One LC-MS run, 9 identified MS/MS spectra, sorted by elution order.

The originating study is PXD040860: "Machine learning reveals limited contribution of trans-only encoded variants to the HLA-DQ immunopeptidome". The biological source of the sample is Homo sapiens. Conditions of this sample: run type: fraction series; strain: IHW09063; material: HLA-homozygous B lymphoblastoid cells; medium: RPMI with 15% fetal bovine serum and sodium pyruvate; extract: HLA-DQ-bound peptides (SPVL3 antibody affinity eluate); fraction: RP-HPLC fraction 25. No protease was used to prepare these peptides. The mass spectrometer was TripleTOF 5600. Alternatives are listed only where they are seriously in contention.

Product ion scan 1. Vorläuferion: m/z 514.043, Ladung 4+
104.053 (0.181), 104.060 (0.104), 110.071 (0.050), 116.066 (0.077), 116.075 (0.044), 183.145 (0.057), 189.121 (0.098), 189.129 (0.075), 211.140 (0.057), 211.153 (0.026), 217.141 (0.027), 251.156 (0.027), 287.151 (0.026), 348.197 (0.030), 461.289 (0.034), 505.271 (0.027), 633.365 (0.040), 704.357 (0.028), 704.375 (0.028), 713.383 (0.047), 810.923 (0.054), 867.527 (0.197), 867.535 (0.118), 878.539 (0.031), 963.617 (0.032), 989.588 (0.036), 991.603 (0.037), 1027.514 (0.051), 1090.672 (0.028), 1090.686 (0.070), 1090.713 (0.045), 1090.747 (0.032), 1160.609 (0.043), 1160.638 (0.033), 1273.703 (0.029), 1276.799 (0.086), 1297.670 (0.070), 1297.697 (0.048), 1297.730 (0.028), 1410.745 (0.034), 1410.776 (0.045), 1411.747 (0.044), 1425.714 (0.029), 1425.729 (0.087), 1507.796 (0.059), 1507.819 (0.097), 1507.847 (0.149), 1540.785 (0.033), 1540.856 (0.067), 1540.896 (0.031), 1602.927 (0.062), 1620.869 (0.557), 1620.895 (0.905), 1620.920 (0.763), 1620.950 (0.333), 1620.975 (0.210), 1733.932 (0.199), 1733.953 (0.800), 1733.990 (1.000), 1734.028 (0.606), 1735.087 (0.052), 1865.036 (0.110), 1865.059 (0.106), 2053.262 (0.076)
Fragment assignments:
189.121,y2
211.140,b2
461.289,b4
991.603,b8
1090.686,b9
1276.799,b10
1620.895,b14
810.923,b14 2+
1733.990,b15
867.527,b15 2+
1865.036,b16
989.588,b17 2+
1602.927,b14-H2O
183.145,a2
963.617,a8
348.197,internal PLH
104.053,imm(M)
110.071,imm(H)
Assignment: IPLHFRKVVWGTADIMIG [confident, 99%]

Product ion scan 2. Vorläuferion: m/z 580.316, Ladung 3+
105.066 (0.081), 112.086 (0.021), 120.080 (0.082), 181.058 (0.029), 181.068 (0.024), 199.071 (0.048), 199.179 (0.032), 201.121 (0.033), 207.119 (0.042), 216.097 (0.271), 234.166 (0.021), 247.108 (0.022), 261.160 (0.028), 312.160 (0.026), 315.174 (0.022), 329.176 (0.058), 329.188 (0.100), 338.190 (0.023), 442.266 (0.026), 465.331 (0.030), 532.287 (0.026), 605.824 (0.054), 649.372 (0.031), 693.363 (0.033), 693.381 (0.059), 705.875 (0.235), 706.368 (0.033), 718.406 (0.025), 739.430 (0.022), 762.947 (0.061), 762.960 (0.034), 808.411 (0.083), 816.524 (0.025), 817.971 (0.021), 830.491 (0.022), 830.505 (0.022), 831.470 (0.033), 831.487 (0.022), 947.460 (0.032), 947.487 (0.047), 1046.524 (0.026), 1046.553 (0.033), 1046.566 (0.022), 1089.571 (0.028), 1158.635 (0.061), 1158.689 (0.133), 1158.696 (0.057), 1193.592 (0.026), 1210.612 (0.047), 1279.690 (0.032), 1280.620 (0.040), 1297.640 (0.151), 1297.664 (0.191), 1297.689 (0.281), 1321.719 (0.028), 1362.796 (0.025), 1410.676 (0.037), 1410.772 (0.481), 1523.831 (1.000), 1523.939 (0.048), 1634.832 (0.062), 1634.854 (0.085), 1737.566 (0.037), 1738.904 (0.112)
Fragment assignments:
338.190,y2
693.363,y5
808.411,y6
532.287,y8 2+
1210.612,y9
605.824,y9 2+
1297.664,y10
1410.772,y11
705.875,y11 2+
1523.831,y12
216.097,b2
329.176,b3
442.266,b4
1046.566,b9
947.460,y7-NH3
1046.524,y8-NH3
1193.592,y9-NH3
1279.690,y10-H2O
1280.620,y10-NH3
1634.854,y13-NH3
199.071,b2-NH3
312.160,b3-NH3
1738.904,p
201.121,internal LS
112.086,imm(R-NH3)
120.080,imm(F)
706.368,y11 2+ isotope
Assignment: SQLLSFVRDLNQYR [confident, 99%]

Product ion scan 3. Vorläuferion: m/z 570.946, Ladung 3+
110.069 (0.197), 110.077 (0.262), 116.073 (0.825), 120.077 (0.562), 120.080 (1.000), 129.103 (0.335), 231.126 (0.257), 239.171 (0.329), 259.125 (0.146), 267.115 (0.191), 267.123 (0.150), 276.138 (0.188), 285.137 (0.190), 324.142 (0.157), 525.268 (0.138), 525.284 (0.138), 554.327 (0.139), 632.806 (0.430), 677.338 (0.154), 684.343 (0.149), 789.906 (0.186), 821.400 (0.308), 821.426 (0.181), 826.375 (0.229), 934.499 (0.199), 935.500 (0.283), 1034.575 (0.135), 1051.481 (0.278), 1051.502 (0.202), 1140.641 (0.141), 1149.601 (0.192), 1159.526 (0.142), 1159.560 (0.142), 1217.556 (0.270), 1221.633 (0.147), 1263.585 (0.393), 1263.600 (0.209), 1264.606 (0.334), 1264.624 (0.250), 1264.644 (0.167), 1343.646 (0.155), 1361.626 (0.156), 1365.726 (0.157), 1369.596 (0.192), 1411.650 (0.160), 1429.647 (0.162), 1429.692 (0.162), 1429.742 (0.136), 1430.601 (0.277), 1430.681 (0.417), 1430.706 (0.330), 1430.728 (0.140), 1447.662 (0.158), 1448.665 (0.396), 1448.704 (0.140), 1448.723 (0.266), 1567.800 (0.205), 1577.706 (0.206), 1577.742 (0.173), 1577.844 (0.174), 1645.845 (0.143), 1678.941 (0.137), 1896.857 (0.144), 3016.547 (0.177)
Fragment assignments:
934.499,y8
525.268,y9 2+
324.142,b3
789.906,b14 2+
1577.844,y14-H2O
110.077,imm(H)
Assignment: DHAPQIDKEVTICQN [fairly confident, 90%]

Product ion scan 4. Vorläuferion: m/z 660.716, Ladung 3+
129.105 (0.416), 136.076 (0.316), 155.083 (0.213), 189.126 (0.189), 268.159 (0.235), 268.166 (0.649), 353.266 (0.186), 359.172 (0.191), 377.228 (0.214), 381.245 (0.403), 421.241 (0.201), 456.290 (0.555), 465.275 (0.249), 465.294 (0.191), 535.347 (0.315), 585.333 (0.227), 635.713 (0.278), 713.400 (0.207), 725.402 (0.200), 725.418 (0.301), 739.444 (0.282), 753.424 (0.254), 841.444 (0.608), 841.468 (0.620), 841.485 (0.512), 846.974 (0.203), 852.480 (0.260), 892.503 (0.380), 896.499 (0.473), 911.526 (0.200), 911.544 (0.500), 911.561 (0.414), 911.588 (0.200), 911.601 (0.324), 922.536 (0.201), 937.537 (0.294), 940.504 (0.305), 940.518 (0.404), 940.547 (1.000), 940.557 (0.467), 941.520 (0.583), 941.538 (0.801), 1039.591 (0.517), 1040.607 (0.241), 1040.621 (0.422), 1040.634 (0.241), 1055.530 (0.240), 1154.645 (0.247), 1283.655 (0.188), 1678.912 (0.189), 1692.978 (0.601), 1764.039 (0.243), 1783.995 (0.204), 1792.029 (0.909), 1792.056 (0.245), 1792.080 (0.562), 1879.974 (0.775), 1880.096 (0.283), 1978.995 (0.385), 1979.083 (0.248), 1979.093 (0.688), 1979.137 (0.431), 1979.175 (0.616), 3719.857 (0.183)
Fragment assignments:
189.126,y2
456.290,y5
941.538,y9
1040.607,y10
1783.995,y17
892.503,y17 2+
713.400,b7
841.468,b8
421.241,b8 2+
940.518,b9
1039.591,b10
1154.645,b11
1283.655,b12
1678.912,b16
1792.029,b17
896.499,b17 2+
922.536,b9-H2O
1764.039,a17
268.166,internal LPG
359.172,internal MQV
381.245,internal LPGL
Assignment: VPSGKIMQVVDEKLPGLLG [confident, 99%]

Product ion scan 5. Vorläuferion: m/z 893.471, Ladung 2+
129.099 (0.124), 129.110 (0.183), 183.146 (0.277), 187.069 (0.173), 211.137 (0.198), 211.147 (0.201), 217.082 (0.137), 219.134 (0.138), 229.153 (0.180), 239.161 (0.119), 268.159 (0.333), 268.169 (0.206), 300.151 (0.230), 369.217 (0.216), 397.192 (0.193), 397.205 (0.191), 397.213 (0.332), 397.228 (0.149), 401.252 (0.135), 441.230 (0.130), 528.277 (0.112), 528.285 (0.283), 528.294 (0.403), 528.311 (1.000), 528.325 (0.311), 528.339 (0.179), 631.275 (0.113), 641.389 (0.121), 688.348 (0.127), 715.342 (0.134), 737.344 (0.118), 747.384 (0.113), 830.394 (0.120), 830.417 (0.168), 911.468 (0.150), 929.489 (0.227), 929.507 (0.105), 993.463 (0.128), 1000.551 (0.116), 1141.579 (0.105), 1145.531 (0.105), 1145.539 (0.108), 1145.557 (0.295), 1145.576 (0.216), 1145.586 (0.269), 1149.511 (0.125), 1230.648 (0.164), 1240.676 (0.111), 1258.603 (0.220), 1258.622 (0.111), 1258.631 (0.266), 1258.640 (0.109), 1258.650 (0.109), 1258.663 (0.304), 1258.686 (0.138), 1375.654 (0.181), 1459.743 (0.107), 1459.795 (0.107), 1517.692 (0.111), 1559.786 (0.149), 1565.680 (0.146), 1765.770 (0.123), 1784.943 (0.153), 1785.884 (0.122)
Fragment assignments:
528.311,y5
641.389,y6
688.348,b6
830.417,b8
929.489,b9
1145.557,b11
1258.631,b12
300.151,y3-H2O
911.468,b9-H2O
1240.676,b12-H2O
1230.648,a12
268.169,internal PLG
397.213,internal PLGE
Assignment: EEMKGIAAVTDIPLGEI [fairly confident, 90%]

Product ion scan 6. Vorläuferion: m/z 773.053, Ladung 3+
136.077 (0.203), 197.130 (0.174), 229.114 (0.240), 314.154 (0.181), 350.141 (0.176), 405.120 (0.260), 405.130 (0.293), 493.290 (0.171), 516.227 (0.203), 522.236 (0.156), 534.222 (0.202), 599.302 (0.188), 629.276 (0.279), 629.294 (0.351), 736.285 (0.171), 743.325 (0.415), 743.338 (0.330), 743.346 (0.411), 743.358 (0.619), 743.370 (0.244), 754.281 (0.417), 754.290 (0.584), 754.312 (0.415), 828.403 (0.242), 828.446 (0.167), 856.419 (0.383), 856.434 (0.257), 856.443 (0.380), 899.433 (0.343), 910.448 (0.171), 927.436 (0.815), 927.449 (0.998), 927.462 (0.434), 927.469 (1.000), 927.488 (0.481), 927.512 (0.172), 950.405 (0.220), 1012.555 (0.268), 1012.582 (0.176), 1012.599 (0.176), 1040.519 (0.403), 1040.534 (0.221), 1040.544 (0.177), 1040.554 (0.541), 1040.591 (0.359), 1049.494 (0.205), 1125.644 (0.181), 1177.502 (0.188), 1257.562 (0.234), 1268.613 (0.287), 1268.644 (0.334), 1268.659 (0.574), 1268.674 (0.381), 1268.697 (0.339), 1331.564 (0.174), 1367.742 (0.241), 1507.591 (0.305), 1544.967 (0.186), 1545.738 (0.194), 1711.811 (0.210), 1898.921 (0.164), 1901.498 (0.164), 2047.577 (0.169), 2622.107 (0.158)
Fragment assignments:
754.290,y7
950.405,y9
1049.494,y10
629.294,b5
743.338,b6
856.419,b7
927.449,b8
1040.534,b9
1268.644,b11
1367.742,b12
405.130,y4-H2O
736.285,y7-H2O
910.448,b8-NH3
1040.519,b19-NH3 2+
1012.555,a9
350.141,internal FSD
534.222,internal PSFSD
Assignment: IREDDNIAIIDVPVPSFSDSD [fairly confident, 90%]

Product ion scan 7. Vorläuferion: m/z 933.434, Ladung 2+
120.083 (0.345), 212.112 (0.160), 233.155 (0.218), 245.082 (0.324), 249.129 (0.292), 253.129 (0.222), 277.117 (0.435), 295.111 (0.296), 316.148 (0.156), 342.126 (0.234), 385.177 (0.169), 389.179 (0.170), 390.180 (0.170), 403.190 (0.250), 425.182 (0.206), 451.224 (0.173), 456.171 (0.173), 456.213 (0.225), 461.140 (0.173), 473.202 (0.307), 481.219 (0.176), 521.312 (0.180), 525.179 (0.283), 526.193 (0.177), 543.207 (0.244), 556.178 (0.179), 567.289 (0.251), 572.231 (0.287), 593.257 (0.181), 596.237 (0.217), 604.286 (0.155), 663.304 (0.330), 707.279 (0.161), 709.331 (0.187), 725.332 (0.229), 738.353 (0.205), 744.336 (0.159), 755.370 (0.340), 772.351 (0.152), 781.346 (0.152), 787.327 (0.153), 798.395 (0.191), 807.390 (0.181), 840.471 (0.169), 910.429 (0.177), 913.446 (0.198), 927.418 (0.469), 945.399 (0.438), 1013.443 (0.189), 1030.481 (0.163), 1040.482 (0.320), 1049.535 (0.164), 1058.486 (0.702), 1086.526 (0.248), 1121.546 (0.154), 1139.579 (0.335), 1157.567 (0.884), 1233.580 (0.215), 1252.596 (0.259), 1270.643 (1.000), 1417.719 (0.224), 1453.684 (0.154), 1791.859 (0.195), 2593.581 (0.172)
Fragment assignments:
596.237,y5
709.331,y6
403.190,b4
744.336,b7
945.399,b9
1058.486,b10
1157.567,b11
1270.643,b12
1417.719,b13
245.082,y2-H2O
1233.580,y11-H2O
385.177,b4-H2O
927.418,b9-H2O
1040.482,b10-H2O
1139.579,b11-H2O
1252.596,b12-H2O
543.207,internal PDENS
120.083,imm(F)
Assignment: APFSPDENSLVLFEGDE [fairly confident, 90%]

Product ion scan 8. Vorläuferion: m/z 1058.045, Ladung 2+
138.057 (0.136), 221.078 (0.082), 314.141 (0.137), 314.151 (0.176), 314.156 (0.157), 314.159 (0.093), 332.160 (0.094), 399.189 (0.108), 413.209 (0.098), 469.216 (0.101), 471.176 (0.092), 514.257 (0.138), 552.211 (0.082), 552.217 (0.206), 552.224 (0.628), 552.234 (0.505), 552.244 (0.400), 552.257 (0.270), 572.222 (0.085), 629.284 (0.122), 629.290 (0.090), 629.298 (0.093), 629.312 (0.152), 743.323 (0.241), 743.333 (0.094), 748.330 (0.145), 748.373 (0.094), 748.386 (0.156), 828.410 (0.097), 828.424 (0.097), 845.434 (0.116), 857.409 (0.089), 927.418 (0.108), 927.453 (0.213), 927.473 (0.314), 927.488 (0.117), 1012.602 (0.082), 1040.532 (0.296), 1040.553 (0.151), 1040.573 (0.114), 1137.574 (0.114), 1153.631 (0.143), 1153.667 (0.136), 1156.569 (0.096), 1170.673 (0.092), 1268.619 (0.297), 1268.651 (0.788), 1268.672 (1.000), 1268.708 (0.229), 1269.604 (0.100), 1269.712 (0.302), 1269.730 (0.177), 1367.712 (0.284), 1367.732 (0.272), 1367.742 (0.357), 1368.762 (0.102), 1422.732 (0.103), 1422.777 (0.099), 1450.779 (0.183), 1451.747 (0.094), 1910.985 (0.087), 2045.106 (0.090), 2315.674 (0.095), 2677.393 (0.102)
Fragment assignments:
221.078,y2
552.234,y5
748.330,y7
514.257,b4
629.290,b5
743.333,b6
927.453,b8
1040.532,b9
1153.631,b10
1268.651,b11
1367.712,b12
314.151,internal PSF-H2O
332.160,internal PSF
Assignment: IREDDNIAIIDVPVPSFSD [confident, 99%]

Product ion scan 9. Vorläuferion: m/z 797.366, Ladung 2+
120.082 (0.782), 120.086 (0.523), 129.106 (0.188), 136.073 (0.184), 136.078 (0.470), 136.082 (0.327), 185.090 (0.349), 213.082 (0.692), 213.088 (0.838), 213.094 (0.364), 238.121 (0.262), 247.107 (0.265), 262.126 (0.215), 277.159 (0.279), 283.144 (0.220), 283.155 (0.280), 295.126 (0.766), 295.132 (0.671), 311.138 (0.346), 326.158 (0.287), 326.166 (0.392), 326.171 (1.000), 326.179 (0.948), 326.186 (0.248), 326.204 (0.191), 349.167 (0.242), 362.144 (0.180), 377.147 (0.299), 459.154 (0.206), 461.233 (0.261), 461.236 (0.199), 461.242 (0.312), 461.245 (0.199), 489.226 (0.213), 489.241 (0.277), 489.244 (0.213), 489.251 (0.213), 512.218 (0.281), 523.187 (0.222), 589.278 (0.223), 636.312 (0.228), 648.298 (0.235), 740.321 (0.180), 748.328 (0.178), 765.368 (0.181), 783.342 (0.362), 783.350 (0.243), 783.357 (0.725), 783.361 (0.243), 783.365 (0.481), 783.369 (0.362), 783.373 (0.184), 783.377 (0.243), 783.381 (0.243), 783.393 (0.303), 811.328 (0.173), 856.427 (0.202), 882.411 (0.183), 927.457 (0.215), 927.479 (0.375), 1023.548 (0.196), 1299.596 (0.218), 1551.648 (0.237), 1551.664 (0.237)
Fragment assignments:
295.126,y2
783.357,y6
882.411,y7
262.126,b2
377.147,b3
1299.596,b11
765.368,y6-H2O
523.187,b4-NH3
120.082,imm(F)
136.078,imm(Y)
Assignment: FNDYTAVPDLYFE [fairly confident, 90%]